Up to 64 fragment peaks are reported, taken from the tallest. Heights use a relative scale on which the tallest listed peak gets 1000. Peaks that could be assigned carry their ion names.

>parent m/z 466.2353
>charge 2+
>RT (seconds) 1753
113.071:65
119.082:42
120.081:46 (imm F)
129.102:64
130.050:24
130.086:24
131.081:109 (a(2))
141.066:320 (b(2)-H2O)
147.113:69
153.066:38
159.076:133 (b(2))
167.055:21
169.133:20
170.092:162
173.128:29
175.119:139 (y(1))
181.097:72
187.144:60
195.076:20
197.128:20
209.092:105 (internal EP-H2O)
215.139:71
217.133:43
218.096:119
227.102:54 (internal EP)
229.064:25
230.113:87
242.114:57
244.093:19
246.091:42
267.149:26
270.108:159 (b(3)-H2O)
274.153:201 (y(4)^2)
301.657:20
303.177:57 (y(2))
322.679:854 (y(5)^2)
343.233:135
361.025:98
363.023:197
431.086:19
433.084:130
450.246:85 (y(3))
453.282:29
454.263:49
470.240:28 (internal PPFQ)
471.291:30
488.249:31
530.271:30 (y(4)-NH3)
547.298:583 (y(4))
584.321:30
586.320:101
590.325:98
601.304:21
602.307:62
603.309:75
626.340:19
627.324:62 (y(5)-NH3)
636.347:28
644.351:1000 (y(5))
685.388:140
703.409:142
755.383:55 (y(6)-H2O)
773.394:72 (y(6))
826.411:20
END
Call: GTEPPFQR
Certainty: 0.99
Matched intensity: 60%
Backbone bonds with an ion: 6 of 7
Protein's organism: Phaffia rhodozyma
Order not shown by the fragments: G1-T2

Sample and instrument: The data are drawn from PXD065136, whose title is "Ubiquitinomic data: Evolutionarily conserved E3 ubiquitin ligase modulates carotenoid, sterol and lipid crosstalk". Source species: Phaffia rhodozyma. Conditions of this sample: strain: CBS 6938; genotype: wild type; material: cells; time: 12 h culture; extract: K-ε-GG ubiquitin remnant peptide enrichment. Protease for the digest: trypsin. Fragment spectra were generated by HCD and measured on Q Exactive HF-X.